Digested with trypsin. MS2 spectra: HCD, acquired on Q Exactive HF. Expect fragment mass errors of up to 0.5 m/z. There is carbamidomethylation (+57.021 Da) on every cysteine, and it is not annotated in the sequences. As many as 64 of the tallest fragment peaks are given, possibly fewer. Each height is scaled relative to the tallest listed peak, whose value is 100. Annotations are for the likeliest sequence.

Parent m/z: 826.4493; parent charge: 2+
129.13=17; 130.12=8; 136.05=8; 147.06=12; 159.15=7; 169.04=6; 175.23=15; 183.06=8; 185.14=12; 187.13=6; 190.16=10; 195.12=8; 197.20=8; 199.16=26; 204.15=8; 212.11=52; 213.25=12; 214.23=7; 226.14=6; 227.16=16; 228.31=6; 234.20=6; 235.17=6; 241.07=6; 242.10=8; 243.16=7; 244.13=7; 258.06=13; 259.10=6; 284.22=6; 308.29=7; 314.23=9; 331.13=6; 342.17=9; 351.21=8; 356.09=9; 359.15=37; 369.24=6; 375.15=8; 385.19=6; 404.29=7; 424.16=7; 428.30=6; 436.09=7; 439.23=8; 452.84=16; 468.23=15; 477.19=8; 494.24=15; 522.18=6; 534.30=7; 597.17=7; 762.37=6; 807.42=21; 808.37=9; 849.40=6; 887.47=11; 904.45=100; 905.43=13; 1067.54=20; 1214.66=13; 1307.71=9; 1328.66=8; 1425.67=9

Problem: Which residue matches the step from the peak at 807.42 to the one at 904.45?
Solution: It works out to 97.03, which fits proline (P) (residue mass 97.05).

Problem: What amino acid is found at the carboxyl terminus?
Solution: Residue: arginine (R).

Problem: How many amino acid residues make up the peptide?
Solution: The peptide is 14 residues long.

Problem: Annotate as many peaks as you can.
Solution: 136.05 [imm(Y)], 175.23 [y1], 199.16 [a2], 227.16 [b2], 404.29 [y7²⁺], 452.84 [y8²⁺], 468.23 [y4], 534.30 [y9²⁺], 597.17 [y5], 807.42 [y7], 808.37 [y7+i], 887.47 [y8-NH3], 904.45 [y8], 905.43 [y8+i], 1067.54 [y9], 1214.66 [y10], 1328.66 [y11], 1425.67 [y12]

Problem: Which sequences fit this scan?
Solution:
1. IIPNFYPPLEGHVR [0.99]